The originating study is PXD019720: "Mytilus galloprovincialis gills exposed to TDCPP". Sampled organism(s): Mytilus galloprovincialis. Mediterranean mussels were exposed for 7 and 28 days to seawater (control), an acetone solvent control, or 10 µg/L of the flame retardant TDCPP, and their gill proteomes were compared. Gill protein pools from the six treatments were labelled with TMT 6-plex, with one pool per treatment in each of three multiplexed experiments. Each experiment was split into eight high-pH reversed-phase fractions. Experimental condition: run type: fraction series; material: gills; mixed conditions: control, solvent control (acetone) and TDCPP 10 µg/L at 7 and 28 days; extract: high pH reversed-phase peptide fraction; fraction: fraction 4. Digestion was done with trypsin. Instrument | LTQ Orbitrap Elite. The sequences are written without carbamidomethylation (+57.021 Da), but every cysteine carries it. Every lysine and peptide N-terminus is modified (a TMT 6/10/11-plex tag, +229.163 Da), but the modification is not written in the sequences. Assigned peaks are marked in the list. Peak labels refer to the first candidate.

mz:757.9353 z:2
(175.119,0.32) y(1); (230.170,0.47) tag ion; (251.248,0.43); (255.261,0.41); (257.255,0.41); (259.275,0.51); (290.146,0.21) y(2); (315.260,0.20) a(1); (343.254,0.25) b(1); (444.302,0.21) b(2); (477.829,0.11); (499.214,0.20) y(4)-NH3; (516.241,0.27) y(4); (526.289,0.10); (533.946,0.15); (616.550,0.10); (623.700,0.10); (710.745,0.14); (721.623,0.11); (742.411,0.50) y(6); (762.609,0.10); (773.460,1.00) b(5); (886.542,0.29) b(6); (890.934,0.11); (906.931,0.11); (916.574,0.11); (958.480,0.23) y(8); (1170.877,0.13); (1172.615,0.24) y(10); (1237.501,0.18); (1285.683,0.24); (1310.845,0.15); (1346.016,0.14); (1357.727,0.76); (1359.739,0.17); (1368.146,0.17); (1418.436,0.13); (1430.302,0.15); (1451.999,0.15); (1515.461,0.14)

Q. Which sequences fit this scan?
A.
* LTITDLIPEDR - firm

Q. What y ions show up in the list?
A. y1, y2, y4, y6, y8 and y10.

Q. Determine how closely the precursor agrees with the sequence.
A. theoretical_mz=757.9350; error=+0.4 ppm.